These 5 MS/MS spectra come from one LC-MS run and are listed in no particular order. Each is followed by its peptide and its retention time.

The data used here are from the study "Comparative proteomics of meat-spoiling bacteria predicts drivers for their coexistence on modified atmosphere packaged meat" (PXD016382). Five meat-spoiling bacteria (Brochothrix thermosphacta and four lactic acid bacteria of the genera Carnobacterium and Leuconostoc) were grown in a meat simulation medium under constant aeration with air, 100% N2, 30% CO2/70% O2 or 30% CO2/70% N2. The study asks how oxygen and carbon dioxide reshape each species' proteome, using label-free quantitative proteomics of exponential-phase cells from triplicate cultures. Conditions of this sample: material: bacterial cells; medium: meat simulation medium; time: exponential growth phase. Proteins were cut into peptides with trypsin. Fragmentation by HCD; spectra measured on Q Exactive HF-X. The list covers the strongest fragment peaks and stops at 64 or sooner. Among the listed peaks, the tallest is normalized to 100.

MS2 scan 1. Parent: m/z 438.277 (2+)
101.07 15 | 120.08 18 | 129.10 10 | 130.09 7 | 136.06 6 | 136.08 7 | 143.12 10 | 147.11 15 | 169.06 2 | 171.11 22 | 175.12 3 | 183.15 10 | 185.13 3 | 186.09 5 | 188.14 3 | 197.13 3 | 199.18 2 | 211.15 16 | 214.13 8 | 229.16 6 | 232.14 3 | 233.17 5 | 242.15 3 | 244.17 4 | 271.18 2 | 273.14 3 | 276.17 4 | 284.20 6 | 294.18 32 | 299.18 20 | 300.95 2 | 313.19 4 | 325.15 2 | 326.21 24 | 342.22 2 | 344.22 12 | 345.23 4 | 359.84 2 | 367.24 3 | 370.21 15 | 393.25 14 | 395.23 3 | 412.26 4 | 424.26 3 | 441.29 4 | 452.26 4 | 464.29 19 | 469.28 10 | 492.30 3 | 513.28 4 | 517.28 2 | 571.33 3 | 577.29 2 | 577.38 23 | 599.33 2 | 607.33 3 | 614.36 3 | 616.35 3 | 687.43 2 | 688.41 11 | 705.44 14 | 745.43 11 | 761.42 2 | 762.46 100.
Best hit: IGQLAVFK 99%
Annotated peaks:
m/z 762.46: y7
m/z 294.18: y2
m/z 577.38: y5
m/z 171.11: b2
m/z 299.18: b3
m/z 464.29: y4
m/z 120.08: F immonium
m/z 147.11: y1
m/z 101.07: Q immonium
m/z 370.21: int. GQLA
m/z 393.25: y3
m/z 705.44: y6
m/z 688.41: y6-17
m/z 745.43: y7-17
m/z 143.12: a2
m/z 129.10: y1-18
m/z 130.09: y1-17
m/z 284.20: int. LAV
m/z 186.09: int. GQ
m/z 412.26: b4
m/z 276.17: y2-18
m/z 313.19: int. QLA
m/z 185.13: int. LA
m/z 242.15: int. QL
m/z 395.23: b4-17
m/z 271.18: a3
Retention time: 46.6 min

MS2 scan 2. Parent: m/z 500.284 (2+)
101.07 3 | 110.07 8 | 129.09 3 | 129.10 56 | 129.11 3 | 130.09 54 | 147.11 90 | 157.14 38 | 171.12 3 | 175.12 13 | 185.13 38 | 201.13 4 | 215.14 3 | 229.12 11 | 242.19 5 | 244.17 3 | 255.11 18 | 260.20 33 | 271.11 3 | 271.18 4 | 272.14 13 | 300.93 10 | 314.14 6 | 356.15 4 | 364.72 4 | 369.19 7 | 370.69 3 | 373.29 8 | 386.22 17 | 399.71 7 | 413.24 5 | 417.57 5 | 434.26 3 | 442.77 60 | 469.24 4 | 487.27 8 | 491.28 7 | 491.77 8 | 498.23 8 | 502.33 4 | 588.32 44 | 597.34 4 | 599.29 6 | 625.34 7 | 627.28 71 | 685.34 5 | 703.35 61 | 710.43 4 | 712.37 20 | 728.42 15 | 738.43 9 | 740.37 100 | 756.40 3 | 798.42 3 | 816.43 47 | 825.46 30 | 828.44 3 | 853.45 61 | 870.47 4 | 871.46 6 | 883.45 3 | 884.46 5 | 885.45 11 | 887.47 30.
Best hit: DRPEELLK 99%
Annotated peaks:
m/z 740.37: b6
m/z 147.11: y1
m/z 627.28: b5
m/z 853.45: b7
m/z 442.77: y7^2
m/z 129.10: y1-18
m/z 130.09: y1-17
m/z 260.20: y2
m/z 825.46: a7
m/z 712.37: a6
m/z 255.11: b2-17
m/z 728.42: y6
m/z 272.14: b2
m/z 498.23: b4
m/z 373.29: y3
m/z 491.77: precursor-17^2
m/z 369.19: b3
m/z 491.28: precursor-18^2
m/z 599.29: a5
m/z 314.14: b5^2
m/z 242.19: y2-18
m/z 469.24: int. PEEL
m/z 364.72: y6^2
m/z 502.33: y4
m/z 356.15: int. PEE
m/z 129.11: R immonium
m/z 370.69: b6^2
Apparently also in the isolation window: IAIDTTPNR (2+), giving y1 175.12, b2 185.13, y3 386.22, b4 413.24, y4 487.27, y5 588.32, y6 703.35, y7 816.43, y8 887.47
Retention time: 34.2 min

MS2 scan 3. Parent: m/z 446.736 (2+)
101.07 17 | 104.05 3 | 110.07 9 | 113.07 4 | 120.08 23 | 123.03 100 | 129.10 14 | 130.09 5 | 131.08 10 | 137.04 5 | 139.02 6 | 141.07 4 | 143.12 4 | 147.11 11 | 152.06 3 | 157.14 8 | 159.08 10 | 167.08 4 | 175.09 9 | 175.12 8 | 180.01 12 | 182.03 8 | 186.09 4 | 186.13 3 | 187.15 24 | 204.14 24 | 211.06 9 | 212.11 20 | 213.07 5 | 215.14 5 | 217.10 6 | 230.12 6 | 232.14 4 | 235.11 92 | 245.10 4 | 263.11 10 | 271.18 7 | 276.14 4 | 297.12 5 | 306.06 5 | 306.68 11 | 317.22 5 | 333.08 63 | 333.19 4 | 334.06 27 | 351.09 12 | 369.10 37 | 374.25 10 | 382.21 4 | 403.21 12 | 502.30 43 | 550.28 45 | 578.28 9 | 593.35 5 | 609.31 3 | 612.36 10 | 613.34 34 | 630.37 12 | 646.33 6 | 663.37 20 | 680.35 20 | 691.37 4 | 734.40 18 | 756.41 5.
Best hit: DFQGAGLGK 99%
Annotated peaks:
m/z 235.11: a2
m/z 502.30: y6
m/z 613.34: y7-17
m/z 204.14: y2
m/z 120.08: F immonium
m/z 101.07: Q immonium
m/z 129.10: y1-18
m/z 630.37: y7
m/z 147.11: y1
m/z 374.25: y4
m/z 263.11: b2
m/z 130.09: y1-17
m/z 317.22: y3
m/z 186.09: int. GAG
m/z 245.10: b2-18
m/z 186.13: y2-18
Retention time: 34.6 min

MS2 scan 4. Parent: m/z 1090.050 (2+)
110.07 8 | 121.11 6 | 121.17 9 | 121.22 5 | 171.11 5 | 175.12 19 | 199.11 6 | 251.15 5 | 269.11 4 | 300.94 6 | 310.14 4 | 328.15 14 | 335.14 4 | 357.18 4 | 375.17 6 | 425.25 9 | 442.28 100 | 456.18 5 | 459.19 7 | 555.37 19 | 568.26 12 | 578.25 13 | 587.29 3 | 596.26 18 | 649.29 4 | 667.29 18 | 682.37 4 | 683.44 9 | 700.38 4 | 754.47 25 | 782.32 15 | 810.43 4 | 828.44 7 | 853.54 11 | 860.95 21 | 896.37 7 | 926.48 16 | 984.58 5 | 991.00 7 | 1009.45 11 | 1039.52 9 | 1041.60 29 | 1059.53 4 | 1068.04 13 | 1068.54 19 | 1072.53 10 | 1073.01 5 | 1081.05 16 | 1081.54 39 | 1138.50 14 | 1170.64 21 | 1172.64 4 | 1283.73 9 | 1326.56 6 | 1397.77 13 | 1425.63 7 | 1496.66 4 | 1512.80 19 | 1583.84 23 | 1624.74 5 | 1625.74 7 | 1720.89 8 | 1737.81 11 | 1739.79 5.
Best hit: TPEMHADNLEGMVAQIPGIR 99%
Annotated peaks:
m/z 442.28: y4
m/z 1081.54: precursor-17^2
m/z 1041.60: y10
m/z 754.47: y7
m/z 1583.84: y15
m/z 1170.64: y11
m/z 860.95: y16^2
m/z 1512.80: y14
m/z 555.37: y5
m/z 175.12: y1
m/z 667.29: b6
m/z 596.26: b5
m/z 926.48: y17^2
m/z 1081.05: precursor-18^2
m/z 782.32: b7
m/z 328.15: b3
m/z 1138.50: b10
m/z 1397.77: y13
m/z 578.25: b5-18
m/z 568.26: a5
m/z 853.54: y8
m/z 1737.81: b16
m/z 1009.45: b9
m/z 425.25: y4-17
m/z 1283.73: y12
m/z 1039.52: y19^2
m/z 110.07: H immonium
m/z 1720.89: y16
m/z 1425.63: b13
m/z 459.19: b4
m/z 1625.74: b15+i
m/z 991.00: y18^2
m/z 896.37: b8
m/z 199.11: b2
m/z 1326.56: b12
m/z 171.11: a2
m/z 1624.74: b15
m/z 984.58: y9
m/z 649.29: b6-18
m/z 310.14: b3-18
m/z 357.18: int. NLE
m/z 269.11: int. MH
m/z 1496.66: b14
Retention time: 55.8 min

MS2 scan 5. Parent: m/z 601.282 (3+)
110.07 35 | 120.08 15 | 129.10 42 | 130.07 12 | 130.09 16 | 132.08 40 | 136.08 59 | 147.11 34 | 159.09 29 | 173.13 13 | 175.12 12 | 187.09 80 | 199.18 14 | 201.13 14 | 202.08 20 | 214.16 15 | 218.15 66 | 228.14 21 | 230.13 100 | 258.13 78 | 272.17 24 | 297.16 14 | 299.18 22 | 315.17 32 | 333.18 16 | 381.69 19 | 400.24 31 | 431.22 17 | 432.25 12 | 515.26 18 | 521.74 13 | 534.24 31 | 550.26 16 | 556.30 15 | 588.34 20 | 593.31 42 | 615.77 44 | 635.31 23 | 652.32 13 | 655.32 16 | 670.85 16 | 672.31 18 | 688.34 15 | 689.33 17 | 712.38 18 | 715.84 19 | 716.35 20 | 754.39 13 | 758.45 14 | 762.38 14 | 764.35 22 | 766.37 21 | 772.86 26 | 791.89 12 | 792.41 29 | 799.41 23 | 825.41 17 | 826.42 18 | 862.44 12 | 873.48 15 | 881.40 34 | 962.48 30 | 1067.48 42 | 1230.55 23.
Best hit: AWNSLYWDNHDQPR 99%
Annotated peaks:
m/z 230.13: a2
m/z 258.13: b2
m/z 136.08: Y immonium
m/z 615.77: y9^2
m/z 1067.48: y8
m/z 110.07: H immonium
m/z 881.40: y7
m/z 315.17: int. NSL
m/z 400.24: y3
m/z 534.24: y8^2
m/z 159.09: W immonium
m/z 772.86: y12^2
m/z 272.17: y2
m/z 1230.55: y9
m/z 764.35: y12-17^2
m/z 766.37: y6
m/z 202.08: int. NS
m/z 715.84: y11^2
m/z 672.31: y10^2
m/z 515.26: y4
m/z 297.16: int. NSL-18
m/z 201.13: int. SL
m/z 173.13: int. SL-28
m/z 652.32: y5
m/z 175.12: y1
Retention time: 45.4 min